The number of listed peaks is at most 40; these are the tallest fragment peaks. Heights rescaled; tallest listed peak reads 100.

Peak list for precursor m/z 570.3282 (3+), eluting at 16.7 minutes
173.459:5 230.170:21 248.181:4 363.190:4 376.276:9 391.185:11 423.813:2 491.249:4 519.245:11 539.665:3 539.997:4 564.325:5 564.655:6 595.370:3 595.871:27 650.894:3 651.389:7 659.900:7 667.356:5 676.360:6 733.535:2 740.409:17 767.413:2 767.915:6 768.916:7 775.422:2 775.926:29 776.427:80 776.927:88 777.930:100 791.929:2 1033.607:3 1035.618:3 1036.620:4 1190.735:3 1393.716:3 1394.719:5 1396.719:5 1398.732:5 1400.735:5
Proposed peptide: (tmt)-C(cam)Q(deam)PSC(cam)LK(tmt)K(tmt), probability 0.98
Modified residues: a TMT 6/10/11-plex tag on the N-terminus, carbamidomethylation on C1, deamidation on Q2, carbamidomethylation on C5, a TMT 6/10/11-plex tag on K7 and a TMT 6/10/11-plex tag on K8 | Molecular formula: C65[13C]12H132N15[15N]3O20S2 | Calculated monoisotopic mass: 1707.9620 Da | Precursor error: +0.4 ppm | Cleavages seen: 4 of 7 | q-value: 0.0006 | Measured neutral mass: 1707.963 Da
Peak annotations:
- 230.170: cleaved tag
- 376.276: y1+
- 423.813: y3++
- 491.249: a2+
- 519.245: b2+
- 564.325: precursor-H2O+++
- 564.655: precursor-NH3+++
- 595.871: y6++
- 651.389: y7-H2O++
- 667.356: b7++
- 733.535: y2+
- 1190.735: y6+

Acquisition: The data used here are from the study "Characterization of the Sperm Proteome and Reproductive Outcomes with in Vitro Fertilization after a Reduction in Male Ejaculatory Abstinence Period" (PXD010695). The material is from Homo sapiens. Recorded for this sample: material: sperm from semen; clinical group: normal. Protein cleavage by trypsin. For these measurements the instrument was Orbitrap Fusion and fragmentation was done by HCD.